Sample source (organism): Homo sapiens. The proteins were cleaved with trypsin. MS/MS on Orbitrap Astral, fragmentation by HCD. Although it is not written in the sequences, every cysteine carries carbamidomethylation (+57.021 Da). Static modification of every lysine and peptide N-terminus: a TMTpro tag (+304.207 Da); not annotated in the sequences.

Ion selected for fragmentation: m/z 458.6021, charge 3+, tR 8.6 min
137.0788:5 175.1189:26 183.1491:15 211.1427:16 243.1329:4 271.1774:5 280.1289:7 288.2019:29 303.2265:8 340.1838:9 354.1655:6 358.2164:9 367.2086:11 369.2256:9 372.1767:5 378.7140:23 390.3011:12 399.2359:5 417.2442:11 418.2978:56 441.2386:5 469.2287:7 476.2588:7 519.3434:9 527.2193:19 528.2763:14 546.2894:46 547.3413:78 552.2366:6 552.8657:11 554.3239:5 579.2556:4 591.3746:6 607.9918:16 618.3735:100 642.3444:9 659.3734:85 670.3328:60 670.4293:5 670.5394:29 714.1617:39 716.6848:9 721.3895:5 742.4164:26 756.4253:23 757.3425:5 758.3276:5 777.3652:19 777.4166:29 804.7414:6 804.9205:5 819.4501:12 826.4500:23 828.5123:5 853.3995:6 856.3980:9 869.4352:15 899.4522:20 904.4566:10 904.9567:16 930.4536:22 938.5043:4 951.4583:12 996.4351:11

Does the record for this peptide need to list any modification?
No, there is none to report.

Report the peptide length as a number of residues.
Its length is 9 residues.

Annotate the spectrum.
{"175.1189": "y1", "288.2019": "y2", "417.2442": "y3", "546.2894": "y4", "659.3734": "y5", "756.4253": "y6", "378.7140": "y6++", "418.2978": "b1", "547.3413": "b2", "618.3735": "b3", "828.5123": "b5", "271.1774": "y2-NH3", "399.2359": "y3-H2O", "528.2763": "y4-H2O", "642.3444": "y5-NH3", "938.5043": "y8-H2O", "390.3011": "a1", "519.3434": "a2", "183.1491": "internal-PL-CO", "211.1427": "internal-PL", "243.1329": "internal-LE", "340.1838": "internal-PLE", "354.1655": "internal-LEE-H2O", "372.1767": "internal-LEE", "469.2287": "internal-PLEE"}

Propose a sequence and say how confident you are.
LEAPLEELR, probability 0.99